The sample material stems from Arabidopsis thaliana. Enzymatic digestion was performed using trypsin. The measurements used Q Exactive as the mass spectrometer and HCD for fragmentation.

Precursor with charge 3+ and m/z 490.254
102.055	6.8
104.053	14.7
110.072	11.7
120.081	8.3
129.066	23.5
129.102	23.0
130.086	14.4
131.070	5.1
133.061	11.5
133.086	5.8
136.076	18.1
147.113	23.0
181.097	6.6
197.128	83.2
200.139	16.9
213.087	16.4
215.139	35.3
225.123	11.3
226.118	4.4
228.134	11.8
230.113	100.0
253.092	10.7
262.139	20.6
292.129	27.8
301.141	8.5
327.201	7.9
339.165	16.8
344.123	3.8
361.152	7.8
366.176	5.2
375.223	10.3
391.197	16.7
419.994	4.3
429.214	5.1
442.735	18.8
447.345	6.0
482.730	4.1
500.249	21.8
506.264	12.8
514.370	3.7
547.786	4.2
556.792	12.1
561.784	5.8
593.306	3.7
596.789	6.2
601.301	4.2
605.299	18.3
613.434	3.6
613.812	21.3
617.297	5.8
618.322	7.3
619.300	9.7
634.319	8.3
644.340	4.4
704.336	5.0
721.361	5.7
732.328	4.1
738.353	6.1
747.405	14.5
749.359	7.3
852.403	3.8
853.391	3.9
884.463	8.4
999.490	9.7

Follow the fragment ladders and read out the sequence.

For precursor m/z 490.254 and charge 3+: neutral mass 1467.740 Da.

y ions, from the C-terminus, starting at water plus a proton (19.018):
y1 147.113: +128.095 = K
y2 262.139: +115.026 = D
y3 375.223: +113.084 = L/I
y4 506.264: +131.041 = M
y5 634.319: +128.055 = Q
y6 747.405: +113.086 = L/I
y7 884.463: +137.058 = H
y8 999.490: +115.027 = D
Last y ion to whole peptide (MH+): 469.26 = an open gap

Combined: [469.26]DHLQMLDK. These steps give only the mass of each gap. I and L are not distinguished.

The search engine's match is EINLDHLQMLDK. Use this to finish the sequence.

- EINL: calculated 469.254, observed 469.26
Calculated mass 1467.739 Da; observed 1467.740 Da.

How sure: 0.99
Matched peaks:
102.055 a1
104.053 imm. M
110.072 imm. H
129.102 y1-H2O
130.086 y1-NH3
147.113 y1
215.139 a2
225.123 b2-H2O
262.139 y2
339.165 b3-H2O
366.176 int LDH
375.223 y3
442.735 y7(2+)
500.249 y8(2+)
506.264 y4
547.786 y9-H2O(2+)
556.792 y9(2+)
605.299 y10-NH3(2+)
613.812 y10(2+)
617.297 y5-NH3
634.319 y5
704.336 b6-H2O
747.405 y6
884.463 y7
999.490 y8